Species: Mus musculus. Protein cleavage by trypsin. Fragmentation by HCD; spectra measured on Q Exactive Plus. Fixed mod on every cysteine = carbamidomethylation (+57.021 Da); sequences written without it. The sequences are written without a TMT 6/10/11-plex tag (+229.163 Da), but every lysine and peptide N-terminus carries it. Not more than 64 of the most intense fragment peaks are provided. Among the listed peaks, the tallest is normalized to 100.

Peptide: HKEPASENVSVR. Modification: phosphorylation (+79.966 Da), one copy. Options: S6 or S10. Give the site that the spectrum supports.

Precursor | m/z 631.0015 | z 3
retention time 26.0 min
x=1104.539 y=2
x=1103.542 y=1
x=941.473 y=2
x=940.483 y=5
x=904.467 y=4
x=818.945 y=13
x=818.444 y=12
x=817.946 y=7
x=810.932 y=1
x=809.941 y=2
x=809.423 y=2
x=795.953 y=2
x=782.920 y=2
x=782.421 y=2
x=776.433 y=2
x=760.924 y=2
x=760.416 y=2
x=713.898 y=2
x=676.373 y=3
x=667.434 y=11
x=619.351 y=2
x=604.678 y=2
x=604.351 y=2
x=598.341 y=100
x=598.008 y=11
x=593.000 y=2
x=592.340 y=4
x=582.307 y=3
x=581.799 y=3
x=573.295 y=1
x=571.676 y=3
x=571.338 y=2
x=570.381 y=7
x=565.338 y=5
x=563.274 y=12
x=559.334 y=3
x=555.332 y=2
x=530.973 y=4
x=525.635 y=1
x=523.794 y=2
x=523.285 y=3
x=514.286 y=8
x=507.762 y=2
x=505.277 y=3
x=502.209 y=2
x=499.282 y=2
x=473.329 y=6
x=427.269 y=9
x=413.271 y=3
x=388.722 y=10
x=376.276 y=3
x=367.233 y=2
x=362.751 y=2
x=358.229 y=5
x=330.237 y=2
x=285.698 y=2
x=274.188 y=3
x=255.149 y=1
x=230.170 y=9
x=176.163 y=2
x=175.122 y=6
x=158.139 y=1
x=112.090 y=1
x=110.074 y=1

It sits on S10: HKEPASENVS(+79.97)VR. Checked against b7^2 at 619.351 and b8^2 at 676.373: S10 fits, no fit for S6.

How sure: almost certain
What each peak is:
mz,ion
110.074,Imm-H
175.122,y1
230.170,cleaved tag
274.188,y2
362.751,b2^2
367.233,b1
427.269,b3^2
598.341,p-H3PO4^3
619.351,b7^2
676.373,b8^2
713.898,y11-H3PO4^2
760.416,b10-H3PO4^2
760.924,b10-H3PO4^2 M+1
809.941,b11-H3PO4^2
940.483,y9-H3PO4